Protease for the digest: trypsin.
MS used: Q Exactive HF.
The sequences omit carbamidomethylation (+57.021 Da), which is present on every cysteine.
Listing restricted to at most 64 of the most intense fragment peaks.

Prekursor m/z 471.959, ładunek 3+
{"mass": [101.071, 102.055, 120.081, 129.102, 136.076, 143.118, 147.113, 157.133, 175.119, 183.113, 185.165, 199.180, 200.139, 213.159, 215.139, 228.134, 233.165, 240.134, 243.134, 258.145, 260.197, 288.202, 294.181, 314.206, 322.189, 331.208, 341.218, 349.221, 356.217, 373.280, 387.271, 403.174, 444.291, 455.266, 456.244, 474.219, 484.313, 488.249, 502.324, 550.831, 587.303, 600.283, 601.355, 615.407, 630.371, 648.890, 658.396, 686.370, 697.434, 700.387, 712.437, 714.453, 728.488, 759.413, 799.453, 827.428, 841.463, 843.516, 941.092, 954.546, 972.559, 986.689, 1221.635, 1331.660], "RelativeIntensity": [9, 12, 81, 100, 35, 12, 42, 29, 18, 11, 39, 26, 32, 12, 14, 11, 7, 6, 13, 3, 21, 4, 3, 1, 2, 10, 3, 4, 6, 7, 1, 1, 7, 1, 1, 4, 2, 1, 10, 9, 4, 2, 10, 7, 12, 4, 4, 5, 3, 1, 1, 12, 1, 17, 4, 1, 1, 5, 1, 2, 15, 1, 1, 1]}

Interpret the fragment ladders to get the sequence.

Charge 3+ and m/z 471.959 put the neutral mass of the precursor at 1412.855 Da.

y series, C-terminal residue first, counted from water plus a proton (19.018):
y1 147.113: +128.095 = K
y2 260.197: +113.084 = L/I
y3 373.280: +113.083 = L/I
y4 502.324: +129.044 = E
y5 615.407: +113.083 = L/I
y6 728.488: +113.081 = L/I
y7 843.516: +115.028 = D
y8 972.559: +129.043 = E
Interval from the last y ion to the full peptide (MH+): 441.30 = a gap, not read here

The b ladder begins at 1.007 (a proton) and is read from the N-terminus:
b2 213.159: +212.152 = possibly L/I + V
b3 314.206: +101.047 = T
b? 686.370: +372.164 = perhaps W + W
b? 799.453: +113.083 = L/I

From b 314.206, y 972.559 and the neutral mass: 128.10 = K

That gives [gap 212.152]TKEDLLELLK; these steps do not settle the rest. L = Leu or Ile.

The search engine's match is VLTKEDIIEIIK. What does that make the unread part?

212.152 Da is VL, whose residues add up to 212.152.
Whole peptide: calculated 1412.849 Da, measured 1412.855.

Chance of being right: 99%
Explained peaks: 129.102 y1-H2O, 147.113 y1, 185.165 a2, 260.197 y2, 972.559 y8, 102.055 E immonium, 213.159 b2, 601.355 y10++, 502.324 y4, 550.831 y9++, 615.407 y5, 373.280 y3, 356.217 int IIE, 843.516 y7, 686.370 b6, 799.453 b7, 474.219 int TKED, 648.890 y11-H2O++, 954.546 y8-H2O, 484.313 y4-H2O, 314.206 b3, 728.488 y6